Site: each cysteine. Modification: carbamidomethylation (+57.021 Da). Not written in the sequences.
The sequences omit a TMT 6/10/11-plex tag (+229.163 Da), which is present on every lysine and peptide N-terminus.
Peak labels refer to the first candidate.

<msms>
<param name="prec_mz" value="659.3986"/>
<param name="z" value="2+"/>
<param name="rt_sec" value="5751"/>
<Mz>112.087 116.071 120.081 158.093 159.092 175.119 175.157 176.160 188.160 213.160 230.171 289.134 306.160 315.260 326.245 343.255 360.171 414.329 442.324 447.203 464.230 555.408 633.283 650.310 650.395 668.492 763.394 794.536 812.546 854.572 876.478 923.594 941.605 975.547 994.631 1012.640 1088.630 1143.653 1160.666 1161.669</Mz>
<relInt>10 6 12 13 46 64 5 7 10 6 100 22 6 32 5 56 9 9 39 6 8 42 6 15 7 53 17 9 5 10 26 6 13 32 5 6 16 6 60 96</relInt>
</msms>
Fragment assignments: 112.087 [immonium R-17], 158.093 [y1-17], 159.092 [immonium W], 175.119 [y1], 213.160 [internal VL], 230.171 [tag ion], 289.134 [y2-17], 306.160 [y2], 315.260 [a1], 326.245 [internal VLL], 343.255 [b1], 360.171 [y3-17], 414.329 [a2], 442.324 [b2], 447.203 [y4-17], 464.230 [y4], 555.408 [b3], 633.283 [y5-17], 650.310 [y5], 650.395 [precursor-18^2], 668.492 [b4], 763.394 [y6], 854.572 [b5], 876.478 [y7], 923.594 [b6-18], 941.605 [b6], 975.547 [y8], 994.631 [b7-18], 1012.640 [b7]
Matches:
* LVLLWSAMR	very high
PTMs: only the fixed ones | Chemical formula: C59[13C]4H105N14[15N]O13S | Calculated mass: 1316.7842 Da | Error: -1.1 ppm | Bond coverage: 8 of 8 | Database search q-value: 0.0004 | Precursor neutral mass: 1316.783 Da | Order not shown by the fragments: none

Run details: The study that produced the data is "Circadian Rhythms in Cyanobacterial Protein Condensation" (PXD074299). Species of origin: Synechococcus elongatus PCC 7942 = FACHB-805. Sample details: strain: PCC 7942; time: dusk; extract: soluble supernatant fraction. Enzymatic digestion was performed using trypsin. The fragmentation method was HCD, and the measurements were made on Orbitrap Fusion Lumos.